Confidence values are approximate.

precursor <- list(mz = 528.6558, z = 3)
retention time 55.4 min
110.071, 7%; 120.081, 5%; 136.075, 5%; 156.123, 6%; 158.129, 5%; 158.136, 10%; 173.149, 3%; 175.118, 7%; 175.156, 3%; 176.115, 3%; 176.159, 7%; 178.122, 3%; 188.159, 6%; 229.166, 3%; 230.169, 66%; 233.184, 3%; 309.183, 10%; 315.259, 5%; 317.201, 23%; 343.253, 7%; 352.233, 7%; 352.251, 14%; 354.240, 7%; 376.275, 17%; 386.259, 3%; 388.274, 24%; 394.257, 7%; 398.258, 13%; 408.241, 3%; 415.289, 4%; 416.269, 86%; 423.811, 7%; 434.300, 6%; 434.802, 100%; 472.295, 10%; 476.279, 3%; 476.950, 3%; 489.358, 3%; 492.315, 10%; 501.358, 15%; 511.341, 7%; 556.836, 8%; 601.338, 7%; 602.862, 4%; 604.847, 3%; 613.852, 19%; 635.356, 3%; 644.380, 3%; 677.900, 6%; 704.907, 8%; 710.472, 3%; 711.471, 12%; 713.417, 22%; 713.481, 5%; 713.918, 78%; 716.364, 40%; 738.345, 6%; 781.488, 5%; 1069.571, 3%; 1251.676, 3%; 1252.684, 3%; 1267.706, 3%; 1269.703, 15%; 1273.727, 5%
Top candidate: (+229.16)-YTEN(+0.98)K(+229.16)LK(+229.16), very low, 30%
Neutral mass: 1582.946 Da
Fragment ions: imm Y (136.08), whole tag (230.17), y1 (376.28), y3(2+) (423.81), y2 (489.36), b6(2+) (604.85), b4 (738.35)

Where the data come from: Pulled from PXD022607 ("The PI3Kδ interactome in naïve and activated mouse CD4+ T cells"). The sample under study is from Mus musculus. Conditions of this sample: material: CD4+ T cell blasts; extract: streptavidin affinity purification; mixed: p110δ-AviTag vs control pull-down, unstimulated vs TCR-stimulated. Digestion: trypsin. Instrument: Q Exactive Plus; fragmentation: HCD.